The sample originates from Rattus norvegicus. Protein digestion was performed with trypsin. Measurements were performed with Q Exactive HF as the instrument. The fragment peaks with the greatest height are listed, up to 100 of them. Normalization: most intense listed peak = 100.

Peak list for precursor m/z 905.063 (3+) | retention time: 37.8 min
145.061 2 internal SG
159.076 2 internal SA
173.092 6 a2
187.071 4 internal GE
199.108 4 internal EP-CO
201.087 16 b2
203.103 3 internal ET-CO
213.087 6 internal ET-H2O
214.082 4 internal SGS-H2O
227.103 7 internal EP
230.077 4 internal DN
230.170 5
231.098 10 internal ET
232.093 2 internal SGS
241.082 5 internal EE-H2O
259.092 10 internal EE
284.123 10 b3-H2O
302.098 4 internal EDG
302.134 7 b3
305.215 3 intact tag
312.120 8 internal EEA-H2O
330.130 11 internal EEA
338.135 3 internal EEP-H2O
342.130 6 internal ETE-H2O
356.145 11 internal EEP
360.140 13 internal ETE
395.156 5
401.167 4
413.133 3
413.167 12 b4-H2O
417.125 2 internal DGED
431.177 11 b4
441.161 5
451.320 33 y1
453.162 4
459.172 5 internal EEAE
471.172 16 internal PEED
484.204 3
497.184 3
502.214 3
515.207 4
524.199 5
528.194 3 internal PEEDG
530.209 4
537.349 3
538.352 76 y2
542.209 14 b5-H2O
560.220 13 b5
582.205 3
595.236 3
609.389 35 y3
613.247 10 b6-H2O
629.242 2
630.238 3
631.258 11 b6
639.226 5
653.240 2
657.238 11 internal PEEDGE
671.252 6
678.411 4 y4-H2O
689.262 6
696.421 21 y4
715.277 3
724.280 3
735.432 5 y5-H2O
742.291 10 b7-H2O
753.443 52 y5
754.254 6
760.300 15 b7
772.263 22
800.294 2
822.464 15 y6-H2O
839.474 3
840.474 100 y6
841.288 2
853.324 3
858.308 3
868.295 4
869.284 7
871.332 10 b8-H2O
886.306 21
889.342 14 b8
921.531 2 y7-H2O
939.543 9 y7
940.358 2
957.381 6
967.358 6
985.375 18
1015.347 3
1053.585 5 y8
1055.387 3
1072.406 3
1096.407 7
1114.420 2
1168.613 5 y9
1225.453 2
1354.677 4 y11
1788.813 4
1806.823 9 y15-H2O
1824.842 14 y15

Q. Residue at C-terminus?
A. Lysine, K.

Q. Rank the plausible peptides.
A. AETEEAEEPEEDGEDNVSGSASK[TMTpro], 0.99

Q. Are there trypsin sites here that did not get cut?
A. It has none.

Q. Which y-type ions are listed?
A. y1, y2, y3, y4, y5, y6, y7, y8, y9, y11 and y15.

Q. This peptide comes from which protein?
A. Microtubule-associated protein 1B (Map1b, P15205), residues 939 to 961.

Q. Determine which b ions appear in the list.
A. b2, b3, b4, b5, b6, b7 and b8.